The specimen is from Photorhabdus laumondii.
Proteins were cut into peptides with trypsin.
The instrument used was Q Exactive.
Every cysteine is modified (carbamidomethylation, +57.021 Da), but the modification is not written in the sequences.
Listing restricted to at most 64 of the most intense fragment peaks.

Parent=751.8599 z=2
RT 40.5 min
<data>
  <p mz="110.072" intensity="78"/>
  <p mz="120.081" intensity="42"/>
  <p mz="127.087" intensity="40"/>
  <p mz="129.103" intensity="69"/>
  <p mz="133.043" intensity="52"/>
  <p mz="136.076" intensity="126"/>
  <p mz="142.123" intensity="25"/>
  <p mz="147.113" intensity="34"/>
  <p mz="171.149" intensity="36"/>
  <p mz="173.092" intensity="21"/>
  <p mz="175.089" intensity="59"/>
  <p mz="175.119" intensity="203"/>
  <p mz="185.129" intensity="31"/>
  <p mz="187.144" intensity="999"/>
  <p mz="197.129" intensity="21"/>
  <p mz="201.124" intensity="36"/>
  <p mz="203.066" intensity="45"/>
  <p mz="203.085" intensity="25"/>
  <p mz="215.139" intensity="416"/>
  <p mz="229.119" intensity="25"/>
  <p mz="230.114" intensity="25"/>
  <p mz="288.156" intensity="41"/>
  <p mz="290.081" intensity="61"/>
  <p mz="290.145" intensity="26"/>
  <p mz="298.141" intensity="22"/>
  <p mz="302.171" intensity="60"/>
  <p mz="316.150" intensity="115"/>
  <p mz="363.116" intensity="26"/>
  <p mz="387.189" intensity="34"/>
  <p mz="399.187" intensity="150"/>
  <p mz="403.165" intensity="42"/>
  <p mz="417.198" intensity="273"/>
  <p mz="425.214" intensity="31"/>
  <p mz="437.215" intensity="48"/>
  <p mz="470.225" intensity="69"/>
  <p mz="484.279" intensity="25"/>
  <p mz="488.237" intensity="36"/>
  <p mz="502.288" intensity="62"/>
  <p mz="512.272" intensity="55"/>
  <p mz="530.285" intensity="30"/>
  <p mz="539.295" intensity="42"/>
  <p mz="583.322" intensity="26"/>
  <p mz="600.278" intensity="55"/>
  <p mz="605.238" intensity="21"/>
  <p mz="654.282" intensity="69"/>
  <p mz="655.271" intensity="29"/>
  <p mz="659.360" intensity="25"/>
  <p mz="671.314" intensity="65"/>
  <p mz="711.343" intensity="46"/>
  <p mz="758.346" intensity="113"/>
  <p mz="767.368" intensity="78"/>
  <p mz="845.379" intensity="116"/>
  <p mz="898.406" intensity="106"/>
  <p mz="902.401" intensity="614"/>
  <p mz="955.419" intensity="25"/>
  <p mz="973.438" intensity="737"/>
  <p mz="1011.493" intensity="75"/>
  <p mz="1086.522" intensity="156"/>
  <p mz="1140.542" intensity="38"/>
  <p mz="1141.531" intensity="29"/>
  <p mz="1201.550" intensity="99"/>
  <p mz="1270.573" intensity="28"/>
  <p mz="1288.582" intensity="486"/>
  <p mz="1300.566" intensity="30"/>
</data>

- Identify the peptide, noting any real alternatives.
  TISDIAGSSAYFDR
Reliability: confident

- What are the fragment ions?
  a2 at 187.144, y9 at 973.438, y8 at 902.401, y12 at 1288.582, b2 at 215.139, b4 at 417.198, y1 at 175.119, y10 at 1086.522, b4-H2O at 399.187, imm(Y) at 136.076, y7 at 845.379, internal-ISD at 316.150, y6 at 758.346, y11 at 1201.550, y5-NH3 at 654.282, y5 at 671.314, a5 at 502.288, b3 at 302.171, b5-H2O at 512.272, y4 at 600.278, y3 at 437.215, internal-SD at 203.066, imm(F) at 120.081, internal-IS at 201.124, internal-SDIA at 387.189, internal-IA at 185.129, b5 at 530.285, y12-H2O at 1270.573, y2 at 290.145, internal-DI at 229.119, y9-H2O at 955.419, internal-ISD-H2O at 298.141, b2-H2O at 197.129

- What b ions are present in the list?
  b2, b3, b4 and b5.

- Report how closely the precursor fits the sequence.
  The expected m/z is 751.8597, making the error +0.2 ppm.

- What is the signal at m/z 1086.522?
  At m/z 1086.522 the ion is y10, which denotes the last 10 residues (IAGSSAYFDR), charge 1+.